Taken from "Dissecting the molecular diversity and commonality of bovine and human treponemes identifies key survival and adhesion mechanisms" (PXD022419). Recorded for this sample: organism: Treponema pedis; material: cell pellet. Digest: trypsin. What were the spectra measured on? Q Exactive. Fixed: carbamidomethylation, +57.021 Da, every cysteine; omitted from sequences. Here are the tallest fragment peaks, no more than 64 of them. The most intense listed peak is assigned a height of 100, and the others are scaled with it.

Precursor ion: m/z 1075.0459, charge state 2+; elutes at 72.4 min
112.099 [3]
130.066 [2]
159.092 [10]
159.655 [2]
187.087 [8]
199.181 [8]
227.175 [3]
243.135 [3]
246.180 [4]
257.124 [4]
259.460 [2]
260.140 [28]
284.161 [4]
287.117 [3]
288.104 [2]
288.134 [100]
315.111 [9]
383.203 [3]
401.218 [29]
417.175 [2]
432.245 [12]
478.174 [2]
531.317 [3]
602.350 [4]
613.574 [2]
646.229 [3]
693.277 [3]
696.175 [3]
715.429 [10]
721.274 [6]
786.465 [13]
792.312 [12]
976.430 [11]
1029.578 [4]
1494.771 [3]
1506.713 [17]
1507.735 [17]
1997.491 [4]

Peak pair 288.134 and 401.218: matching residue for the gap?
Gap: 113.084 | Match: leucine or isoleucine (L/I) | Residue mass: 113.084

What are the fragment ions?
{"imm W": 159.09, "internal II-CO": 199.18, "internal II": 227.18, "internal IE": 243.14, "y2": 246.18, "a2": 260.14, "b2": 288.13, "internal PGC": 315.11, "b3-H2O": 383.20, "b3": 401.22, "y4": 432.25, "internal PGCY": 478.17, "y5": 531.32, "y6": 602.35, "y7": 715.43, "internal PGCYGW": 721.27, "y8": 786.47, "y10": 1029.58, "y14": 1506.71}

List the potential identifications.
TWIIEPGCYGWALAVGEVK [0.99]